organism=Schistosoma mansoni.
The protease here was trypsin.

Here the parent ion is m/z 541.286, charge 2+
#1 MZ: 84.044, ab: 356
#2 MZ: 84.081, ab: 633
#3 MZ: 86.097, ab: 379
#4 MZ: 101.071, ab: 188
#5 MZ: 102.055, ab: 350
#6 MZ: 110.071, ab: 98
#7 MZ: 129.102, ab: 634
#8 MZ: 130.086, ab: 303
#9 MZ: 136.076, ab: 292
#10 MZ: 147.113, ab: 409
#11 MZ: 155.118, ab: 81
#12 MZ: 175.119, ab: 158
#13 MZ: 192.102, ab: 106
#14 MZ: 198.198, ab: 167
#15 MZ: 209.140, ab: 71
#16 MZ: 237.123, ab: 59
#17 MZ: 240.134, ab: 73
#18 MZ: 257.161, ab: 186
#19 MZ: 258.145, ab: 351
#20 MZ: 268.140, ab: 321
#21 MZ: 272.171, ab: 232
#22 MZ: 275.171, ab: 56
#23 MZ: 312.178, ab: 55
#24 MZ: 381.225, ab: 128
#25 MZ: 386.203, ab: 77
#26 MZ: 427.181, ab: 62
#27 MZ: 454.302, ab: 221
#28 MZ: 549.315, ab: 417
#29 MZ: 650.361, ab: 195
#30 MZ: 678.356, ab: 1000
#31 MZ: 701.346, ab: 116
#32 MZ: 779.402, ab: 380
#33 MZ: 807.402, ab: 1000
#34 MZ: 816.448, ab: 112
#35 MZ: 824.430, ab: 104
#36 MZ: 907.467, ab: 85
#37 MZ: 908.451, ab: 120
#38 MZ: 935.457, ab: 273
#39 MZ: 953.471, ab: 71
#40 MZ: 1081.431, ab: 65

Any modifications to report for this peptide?
Yes. The peptide carries the following: cyclisation to pyroglutamate on the N-terminus.

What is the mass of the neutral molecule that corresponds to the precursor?
It comes to 1080.557 Da, via (m/z − 1.00728) × 2.

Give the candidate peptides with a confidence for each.
[Gln->pyro-Glu]-QRIPAEEQK
Confidence: confident

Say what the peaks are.
84.044 a1; 84.081 imm(K-NH3); 86.097 imm(L/I); 101.071 imm(Q); 102.055 imm(E); 129.102 y1-H2O; 130.086 y1-NH3; 147.113 y1; 257.161 y2-H2O; 258.145 y2-NH3; 268.140 b2; 275.171 y2; 381.225 b3; 386.203 y3-H2O; 427.181 int(PAEE); 549.315 b5; 650.361 a6; 678.356 b6; 701.346 y6; 779.402 a7; 807.402 b7; 907.467 a8; 935.457 b8

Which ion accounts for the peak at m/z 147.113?
Identity of m/z 147.113: y1 - the last residue (K), charge 1+.

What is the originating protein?
NADH dehydrogenase [ubiquinone] iron-sulfur protein 3, mitochondrial (A0A3Q0KJ51), residues 37 to 45.